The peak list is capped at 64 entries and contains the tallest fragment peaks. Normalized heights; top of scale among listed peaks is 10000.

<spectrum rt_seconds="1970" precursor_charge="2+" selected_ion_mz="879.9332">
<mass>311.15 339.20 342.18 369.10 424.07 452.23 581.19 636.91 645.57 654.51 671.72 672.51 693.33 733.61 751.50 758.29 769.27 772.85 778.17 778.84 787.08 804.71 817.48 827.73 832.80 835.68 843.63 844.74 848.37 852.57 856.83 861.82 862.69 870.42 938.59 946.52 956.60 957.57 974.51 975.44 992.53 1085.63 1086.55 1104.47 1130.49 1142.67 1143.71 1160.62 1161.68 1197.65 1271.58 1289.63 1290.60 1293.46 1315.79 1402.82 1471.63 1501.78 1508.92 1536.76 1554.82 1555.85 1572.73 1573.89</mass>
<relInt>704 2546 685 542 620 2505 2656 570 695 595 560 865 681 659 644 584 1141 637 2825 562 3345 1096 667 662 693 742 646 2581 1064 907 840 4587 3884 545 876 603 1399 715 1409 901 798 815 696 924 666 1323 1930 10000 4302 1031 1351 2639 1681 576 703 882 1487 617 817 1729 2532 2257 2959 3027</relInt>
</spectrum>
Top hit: EQVLEPM[+15.9949]LNGTDKTPA (confidence 99%)
Modifications: oxidation on M7; Intensity explained: 51%; Cleavages seen: 7 of 15; Order not shown by the fragments: E1-Q2, P6-L8, N9-K13, P15-A16
Annotation: y11 at 1160.62, y11 iso1 at 1161.68, b14++ at 787.08, b14 iso1 at 1573.89, b14 at 1572.73, b5-H2O or y11++ at 581.19, y12 at 1289.63, b3-H2O at 339.20, b14-H2O at 1554.82, b4-H2O at 452.23, b14-H2O iso1 at 1555.85, y12 iso1 at 1290.60, b13 at 1471.63, b8 at 956.60, y12-H2O at 1271.58, y13 at 1402.82, b8 iso1 at 957.57, y12++ at 645.57, y14++ at 751.50, y14 at 1501.78

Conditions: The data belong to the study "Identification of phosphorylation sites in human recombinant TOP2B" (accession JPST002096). The origin of the sample is Homo sapiens. Conditions of this sample: strain: HEK293 (protein source); material: recombinant deubiquitinated TOP2B protein, gel band; treatment: none (ERK storage buffer); method: nano C18 LC-MS/MS, LTQ-Orbitrap Velos Pro, CID top-10. Digest: trypsin. Fragmentation technique: CID. Fragment tolerance: 0.5 m/z.